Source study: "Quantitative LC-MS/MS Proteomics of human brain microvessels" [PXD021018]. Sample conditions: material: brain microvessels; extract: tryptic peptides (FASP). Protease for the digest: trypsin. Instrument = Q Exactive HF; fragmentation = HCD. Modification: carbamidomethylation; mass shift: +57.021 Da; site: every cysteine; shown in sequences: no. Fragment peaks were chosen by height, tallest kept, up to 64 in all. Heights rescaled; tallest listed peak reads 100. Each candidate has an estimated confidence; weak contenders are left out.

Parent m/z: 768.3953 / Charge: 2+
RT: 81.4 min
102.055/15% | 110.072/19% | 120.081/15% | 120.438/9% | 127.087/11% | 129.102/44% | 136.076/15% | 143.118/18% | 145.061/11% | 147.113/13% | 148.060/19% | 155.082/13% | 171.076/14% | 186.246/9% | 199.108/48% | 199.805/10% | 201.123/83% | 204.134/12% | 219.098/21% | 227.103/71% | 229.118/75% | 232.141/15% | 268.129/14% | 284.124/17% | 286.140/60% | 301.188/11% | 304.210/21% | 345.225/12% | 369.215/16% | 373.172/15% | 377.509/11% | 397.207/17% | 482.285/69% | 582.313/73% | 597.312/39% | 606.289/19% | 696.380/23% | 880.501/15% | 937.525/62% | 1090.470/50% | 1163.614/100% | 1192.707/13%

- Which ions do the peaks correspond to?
  232.141,y2 +GR
345.225,y3 +L
482.285,y4 +H
597.312,y5 +D
696.380,y6 +V
880.501,y8 +IA
937.525,y9 +G
1163.614,y11 +PE
582.313,y11^2
229.118,b2 +DL
286.140,b3 +G
373.172,b4 +S
268.129,b3-H2O
201.123,a2
145.061,GS internal
199.108,PE-CO internal
227.103,PE internal
284.124,PEG internal
397.207,PEGI internal
102.055,immonium E
110.072,immonium H

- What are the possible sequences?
  DLGSPEGIAVDHLGR, firm, 99%

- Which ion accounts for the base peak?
  Peak at m/z 1163.614, assigned y11: the last 11 residues (PEGIAVDHLGR), charge 1+.

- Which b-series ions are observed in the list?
  b2, b3 and b4.